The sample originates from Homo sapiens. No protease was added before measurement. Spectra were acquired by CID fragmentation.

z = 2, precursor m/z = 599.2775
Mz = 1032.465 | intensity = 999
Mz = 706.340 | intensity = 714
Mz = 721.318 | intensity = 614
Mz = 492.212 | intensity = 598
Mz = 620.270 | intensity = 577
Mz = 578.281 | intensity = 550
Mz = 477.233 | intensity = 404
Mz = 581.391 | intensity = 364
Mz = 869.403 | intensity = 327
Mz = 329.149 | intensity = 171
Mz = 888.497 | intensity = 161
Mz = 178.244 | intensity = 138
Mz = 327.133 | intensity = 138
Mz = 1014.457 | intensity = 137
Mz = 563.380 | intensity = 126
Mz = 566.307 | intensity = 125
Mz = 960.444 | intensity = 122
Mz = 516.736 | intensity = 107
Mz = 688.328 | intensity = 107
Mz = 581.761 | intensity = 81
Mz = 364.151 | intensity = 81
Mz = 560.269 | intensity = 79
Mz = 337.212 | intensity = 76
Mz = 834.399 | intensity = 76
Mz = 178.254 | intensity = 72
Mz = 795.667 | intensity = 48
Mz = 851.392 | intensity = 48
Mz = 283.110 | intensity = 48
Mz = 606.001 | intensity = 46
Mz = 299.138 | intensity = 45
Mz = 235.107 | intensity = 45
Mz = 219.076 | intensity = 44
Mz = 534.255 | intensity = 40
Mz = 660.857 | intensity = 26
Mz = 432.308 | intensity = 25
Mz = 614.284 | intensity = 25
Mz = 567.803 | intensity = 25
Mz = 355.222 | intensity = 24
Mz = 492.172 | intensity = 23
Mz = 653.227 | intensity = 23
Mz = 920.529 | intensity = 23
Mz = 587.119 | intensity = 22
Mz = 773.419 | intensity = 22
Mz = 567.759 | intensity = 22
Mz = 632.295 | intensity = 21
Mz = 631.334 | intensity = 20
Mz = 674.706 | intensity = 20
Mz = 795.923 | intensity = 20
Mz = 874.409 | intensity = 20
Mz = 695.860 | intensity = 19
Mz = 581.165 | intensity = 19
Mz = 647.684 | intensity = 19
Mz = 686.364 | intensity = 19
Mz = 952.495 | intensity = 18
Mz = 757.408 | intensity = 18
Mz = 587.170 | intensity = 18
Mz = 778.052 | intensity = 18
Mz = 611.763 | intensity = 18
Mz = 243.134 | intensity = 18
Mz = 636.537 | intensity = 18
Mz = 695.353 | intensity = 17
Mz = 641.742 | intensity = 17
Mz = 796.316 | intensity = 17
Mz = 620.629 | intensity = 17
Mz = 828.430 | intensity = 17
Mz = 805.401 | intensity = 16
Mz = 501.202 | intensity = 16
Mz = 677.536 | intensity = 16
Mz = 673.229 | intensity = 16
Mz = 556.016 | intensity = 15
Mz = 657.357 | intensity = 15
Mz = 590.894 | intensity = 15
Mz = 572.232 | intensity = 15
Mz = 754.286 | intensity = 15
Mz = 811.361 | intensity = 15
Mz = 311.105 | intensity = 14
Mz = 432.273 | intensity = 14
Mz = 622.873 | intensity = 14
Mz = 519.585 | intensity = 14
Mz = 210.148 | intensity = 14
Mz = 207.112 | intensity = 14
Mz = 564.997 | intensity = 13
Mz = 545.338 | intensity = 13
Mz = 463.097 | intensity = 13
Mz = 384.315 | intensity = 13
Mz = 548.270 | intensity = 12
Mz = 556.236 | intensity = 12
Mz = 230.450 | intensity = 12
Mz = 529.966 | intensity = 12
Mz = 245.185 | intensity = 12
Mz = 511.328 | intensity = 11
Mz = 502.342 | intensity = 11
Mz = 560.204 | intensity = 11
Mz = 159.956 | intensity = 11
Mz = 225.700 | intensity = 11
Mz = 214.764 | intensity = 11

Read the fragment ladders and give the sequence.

Precursor m/z = 599.2775, charge = 2+, neutral mass = 1196.540 Da.

y ladder, starting at 19.018 for water plus a proton, read from the C-terminus:
y2 329.149: +310.131 = a gap consistent with F + Y
y3 492.212: +163.063 = Y
y4 620.270: +128.058 = Q
y5 721.318: +101.048 = T
y6 834.399: +113.081 = L/I
The last y ion falls 363.15 short of MH+, which corresponds to an unassigned stretch

We read the b series from the N-terminus, starting from a proton (1.007):
b2 235.107: +234.100 = a gap consistent with A + Y, or F + S, or H + P
b3 364.151: +129.044 = E
b4 477.233: +113.082 = L/I
b5 578.281: +101.048 = T
b6 706.340: +128.059 = Q
b7 869.403: +163.063 = Y
b8 1032.465: +163.062 = Y
Between the last b ion and the whole peptide (MH+ - H2O): 147.07 = F

From these steps alone: [gap 234.100]ELTQYYF. Leu and Ile weigh the same, so both are written L.

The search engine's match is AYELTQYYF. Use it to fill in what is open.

234.100 Da is AY, whose residues add up to 234.100.
Peptide mass: 1196.539 Da (calculated).

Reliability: 99%
Fragment ions: 207.112 is a2, 235.107 is b2, 243.134 is int(EL), 299.138 is int(YY-CO), 327.133 is int(YY), 329.149 is y2, 364.151 is b3, 477.233 is b4, 492.212 is y3, 556.236 is int(TQYY), 560.269 is b5-H2O, 578.281 is b5, 620.270 is y4, 688.328 is b6-H2O, 706.340 is b6, 721.318 is y5, 834.399 is y6, 851.392 is b7-H2O, 869.403 is b7, 1014.457 is b8-H2O, 1032.465 is b8